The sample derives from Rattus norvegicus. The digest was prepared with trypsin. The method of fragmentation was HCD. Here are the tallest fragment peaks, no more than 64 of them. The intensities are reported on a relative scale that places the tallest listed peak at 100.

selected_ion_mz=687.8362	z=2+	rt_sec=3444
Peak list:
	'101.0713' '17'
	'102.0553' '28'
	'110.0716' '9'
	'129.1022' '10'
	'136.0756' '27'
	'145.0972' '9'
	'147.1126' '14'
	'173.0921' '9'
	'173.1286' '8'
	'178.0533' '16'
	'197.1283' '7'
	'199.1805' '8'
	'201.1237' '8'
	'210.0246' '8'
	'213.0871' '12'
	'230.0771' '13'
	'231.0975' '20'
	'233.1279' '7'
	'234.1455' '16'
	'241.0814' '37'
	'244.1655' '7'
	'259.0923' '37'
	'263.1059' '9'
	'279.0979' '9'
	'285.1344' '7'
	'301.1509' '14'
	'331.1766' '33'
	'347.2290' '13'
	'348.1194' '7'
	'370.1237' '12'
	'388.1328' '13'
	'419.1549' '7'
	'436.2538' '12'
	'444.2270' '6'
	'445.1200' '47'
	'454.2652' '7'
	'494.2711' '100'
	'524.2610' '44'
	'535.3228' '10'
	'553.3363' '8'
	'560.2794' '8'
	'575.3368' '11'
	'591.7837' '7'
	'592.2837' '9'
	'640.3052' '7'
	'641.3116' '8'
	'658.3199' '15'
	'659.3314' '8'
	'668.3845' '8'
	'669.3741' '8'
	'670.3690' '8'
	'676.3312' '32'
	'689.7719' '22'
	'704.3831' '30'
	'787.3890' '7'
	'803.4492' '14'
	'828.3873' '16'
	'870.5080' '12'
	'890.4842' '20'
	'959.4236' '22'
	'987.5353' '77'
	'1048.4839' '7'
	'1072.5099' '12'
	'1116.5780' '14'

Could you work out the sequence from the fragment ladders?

Precursor m/z = 687.8362, charge = 2+, neutral mass = 1373.658 Da.

Reading the y ions from the C-terminus, with water plus a proton (19.018) as the start:
y1 147.1126: +128.0948 = K
y2 234.1455: +87.0329 = S
y3 347.2290: +113.0835 = L/I
y5 575.3368: +228.1078 = maybe D + L/I, or E + V, or M + P; order not shown
y6 704.3831: +129.0463 = E
y7 803.4492: +99.0661 = V
y8 890.4842: +87.0350 = S
y9 987.5353: +97.0511 = P
y10 1116.5780: +129.0427 = E
The gap from the last y ion to the whole peptide (MH+) is 258.09, which corresponds to tentatively E + E

b-ion ladder, read starting at the N-terminus, from a single proton (1.007):
b2 259.0923: +258.0850 = tentatively E + E
b3 388.1328: +129.0405 = E

Partial sequence: [gap 258.0850]EPSVE[gap 228.1078]LSK. Each L may be isoleucine.

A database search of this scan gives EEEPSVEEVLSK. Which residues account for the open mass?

- EE: calculated 258.085, observed 258.0850
- EV: calculated 228.111, observed 228.1078
Peptide mass: 1373.656 Da (calculated).

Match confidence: very strong, 99%
Peak identities: y1 (147.1126), y2 (234.1455), y3 (347.2290), y5 (575.3368), y6 (704.3831), y7 (803.4492), y8 (890.4842), y9 (987.5353), y9++ (494.2711), y10 (1116.5780), b2 (259.0923), b3 (388.1328), y1-H2O (129.1022), b2-H2O (241.0814), b3-H2O (370.1237), a1 (102.0553), a2 (231.0975), internal-LS-CO (173.1286), internal-LS (201.1237), internal-PSVEEV (641.3116)
Probably mixed in: TAQIMFQAYGDK, charge 2, m/z 686.83; its peaks: b2 (173.0921), b3 (301.1509), y7 (828.3873), y8 (959.4236), y9 (1072.5099)